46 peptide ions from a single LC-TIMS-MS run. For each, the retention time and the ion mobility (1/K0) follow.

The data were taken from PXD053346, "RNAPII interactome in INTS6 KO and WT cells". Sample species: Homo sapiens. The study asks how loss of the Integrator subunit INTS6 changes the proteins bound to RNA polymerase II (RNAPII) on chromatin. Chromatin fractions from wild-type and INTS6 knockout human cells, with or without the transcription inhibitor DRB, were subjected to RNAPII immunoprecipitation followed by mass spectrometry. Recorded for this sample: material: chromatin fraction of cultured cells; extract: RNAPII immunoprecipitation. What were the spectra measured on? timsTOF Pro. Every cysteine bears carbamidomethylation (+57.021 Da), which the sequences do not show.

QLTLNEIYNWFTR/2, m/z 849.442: 42.8 min, 1/K0 1.083
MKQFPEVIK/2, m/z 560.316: 18.4 min, 1/K0 0.862
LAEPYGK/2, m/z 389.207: 10.6 min, 1/K0 0.735
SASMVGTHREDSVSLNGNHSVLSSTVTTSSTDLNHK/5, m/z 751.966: 18.8 min, 1/K0 0.979
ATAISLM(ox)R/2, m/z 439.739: 15.0 min, 1/K0 0.770
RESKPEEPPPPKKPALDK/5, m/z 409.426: 7.9 min, 1/K0 0.756
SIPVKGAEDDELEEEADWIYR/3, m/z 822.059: 31.3 min, 1/K0 1.051
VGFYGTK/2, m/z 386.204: 14.6 min, 1/K0 0.738
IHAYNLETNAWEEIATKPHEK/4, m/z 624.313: 24.6 min, 1/K0 0.860
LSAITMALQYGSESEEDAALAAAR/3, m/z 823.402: 40.6 min, 1/K0 1.044
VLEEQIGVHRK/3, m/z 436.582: 10.8 min, 1/K0 0.720
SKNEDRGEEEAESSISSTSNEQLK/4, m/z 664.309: 14.2 min, 1/K0 0.911
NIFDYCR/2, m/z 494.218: 22.1 min, 1/K0 0.805
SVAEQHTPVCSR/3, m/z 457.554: 7.7 min, 1/K0 0.740
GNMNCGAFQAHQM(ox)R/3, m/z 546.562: 10.6 min, 1/K0 0.806
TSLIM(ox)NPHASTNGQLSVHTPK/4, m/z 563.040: 16.5 min, 1/K0 0.863
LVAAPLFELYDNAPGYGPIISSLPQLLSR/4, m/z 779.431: 42.9 min, 1/K0 1.068
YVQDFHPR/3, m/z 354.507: 11.6 min, 1/K0 0.690
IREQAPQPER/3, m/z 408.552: 7.5 min, 1/K0 0.722
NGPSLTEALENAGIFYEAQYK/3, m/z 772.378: 42.2 min, 1/K0 0.982
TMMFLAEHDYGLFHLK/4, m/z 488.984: 34.2 min, 1/K0 0.790
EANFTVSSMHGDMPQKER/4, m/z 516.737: 16.1 min, 1/K0 0.817
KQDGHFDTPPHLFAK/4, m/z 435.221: 17.0 min, 1/K0 0.792
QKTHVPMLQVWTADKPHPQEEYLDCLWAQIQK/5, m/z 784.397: 35.6 min, 1/K0 0.946
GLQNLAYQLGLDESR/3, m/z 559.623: 35.0 min, 1/K0 0.834
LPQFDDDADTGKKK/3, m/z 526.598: 12.8 min, 1/K0 0.774
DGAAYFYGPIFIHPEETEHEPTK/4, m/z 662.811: 31.7 min, 1/K0 0.914
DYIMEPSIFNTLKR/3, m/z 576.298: 33.8 min, 1/K0 0.843
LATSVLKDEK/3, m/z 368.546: 12.1 min, 1/K0 0.721
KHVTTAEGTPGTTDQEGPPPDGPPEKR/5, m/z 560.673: 9.4 min, 1/K0 0.848
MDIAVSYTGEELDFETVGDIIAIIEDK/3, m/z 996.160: 43.0 min, 1/K0 1.153
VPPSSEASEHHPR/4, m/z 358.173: 5.0 min, 1/K0 0.678
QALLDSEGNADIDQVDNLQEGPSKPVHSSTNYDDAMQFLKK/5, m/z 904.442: 29.3 min, 1/K0 1.062
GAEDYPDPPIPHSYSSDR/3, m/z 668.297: 20.4 min, 1/K0 0.844
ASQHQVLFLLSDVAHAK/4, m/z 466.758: 30.2 min, 1/K0 0.791
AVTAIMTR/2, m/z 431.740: 15.4 min, 1/K0 0.773
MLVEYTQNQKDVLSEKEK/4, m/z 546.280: 17.6 min, 1/K0 0.824
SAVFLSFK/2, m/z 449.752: 29.0 min, 1/K0 0.773
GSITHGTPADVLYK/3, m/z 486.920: 19.0 min, 1/K0 0.747
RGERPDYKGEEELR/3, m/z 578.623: 9.0 min, 1/K0 0.824
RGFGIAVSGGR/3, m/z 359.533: 15.8 min, 1/K0 0.724
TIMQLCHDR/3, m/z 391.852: 14.0 min, 1/K0 0.709
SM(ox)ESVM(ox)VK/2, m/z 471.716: 7.8 min, 1/K0 0.772
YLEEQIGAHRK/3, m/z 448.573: 10.5 min, 1/K0 0.725
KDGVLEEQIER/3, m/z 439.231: 15.0 min, 1/K0 0.729
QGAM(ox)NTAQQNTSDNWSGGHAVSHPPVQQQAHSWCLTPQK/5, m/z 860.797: 19.1 min, 1/K0 1.030